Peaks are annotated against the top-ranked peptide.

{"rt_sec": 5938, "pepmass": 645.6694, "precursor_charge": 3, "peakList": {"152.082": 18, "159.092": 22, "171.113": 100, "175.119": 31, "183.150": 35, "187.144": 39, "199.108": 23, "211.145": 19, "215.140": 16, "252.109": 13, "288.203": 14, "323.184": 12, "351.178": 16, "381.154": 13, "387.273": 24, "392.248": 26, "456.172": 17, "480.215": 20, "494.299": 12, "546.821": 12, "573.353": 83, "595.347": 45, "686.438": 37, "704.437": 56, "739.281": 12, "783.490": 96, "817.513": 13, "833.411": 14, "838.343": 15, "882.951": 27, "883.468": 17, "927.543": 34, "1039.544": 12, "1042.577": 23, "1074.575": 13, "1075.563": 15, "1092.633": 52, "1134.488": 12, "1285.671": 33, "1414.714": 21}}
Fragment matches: {"y1 +R": 175.119, "y2 +I": 288.203, "y3 +V": 387.273, "y4 +W": 573.353, "y5 +L": 686.438, "y6 +P": 783.490, "y6²⁺": 392.248, "y8 +GS": 927.543, "y9 +D": 1042.577, "y11 +GW": 1285.671, "y12 +E": 1414.714, "y15²⁺ +GGH": 833.411, "y16²⁺ +V": 882.951, "b2 +AV": 171.113, "PL-CO internal": 183.150, "PL internal": 211.145, "GGH internal": 252.109, "VGGH internal": 351.178, "GGHE internal": 381.154, "W immonium": 159.092}
Interpretation: AVVGGHEGWDGSPLWVIR
Assignment confidence: confident
Modified residues: none
Monoisotopic mass: 1933.9799 Da
Error: +3.4 ppm
Bond coverage: 12 of 17
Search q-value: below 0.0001
Taxon: Bombyx mori
Residues whose order the peaks leave open: A1-V2, G4-H6, G8-W9, G11-S12

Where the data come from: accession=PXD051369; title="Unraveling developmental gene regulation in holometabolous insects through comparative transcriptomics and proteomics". Sample from Bombyx mori. Recorded for this sample: material: whole animal; time: pupa, day 3 post-pupation; stage: pupa. The digesting enzyme was trypsin. The measurements used Orbitrap Exploris 480 as the mass spectrometer and HCD for fragmentation.